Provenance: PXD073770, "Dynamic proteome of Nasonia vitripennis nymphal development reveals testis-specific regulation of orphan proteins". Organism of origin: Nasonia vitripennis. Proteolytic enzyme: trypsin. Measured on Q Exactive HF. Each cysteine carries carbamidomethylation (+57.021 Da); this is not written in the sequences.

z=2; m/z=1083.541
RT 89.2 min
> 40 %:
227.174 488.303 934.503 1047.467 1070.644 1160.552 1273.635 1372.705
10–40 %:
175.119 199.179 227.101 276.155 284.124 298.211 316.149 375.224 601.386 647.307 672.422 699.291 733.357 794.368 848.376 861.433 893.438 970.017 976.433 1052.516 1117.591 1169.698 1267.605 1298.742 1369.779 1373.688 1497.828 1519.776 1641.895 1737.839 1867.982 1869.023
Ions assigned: y9 = 1047.467 | y11 = 1273.635 | y10 = 1160.552 | y12 = 1372.705 | internal LI = 227.174 | y13 = 1519.776 | y8 = 976.433 | b3 = 316.149 | b8 = 893.438 | y1 = 175.119 | y7 = 848.376 | b7 = 794.368 | y15 = 1737.839 | internal LIA = 298.211 | internal LI-CO = 199.179 | b6 = 647.307
Peptide call: SDLIAM[Oxidation]FVILAQDEQDSVR (confidence 99%)
Modified residues: oxidation on M6
Monoisotopic mass: 2165.0674 Da
Bond coverage: 10 of 18
Organism: Nasonia vitripennis
Neutral mass: 2165.067 Da
Order not fixed by the main ion series: S1-L3, A5-M6, D13-V18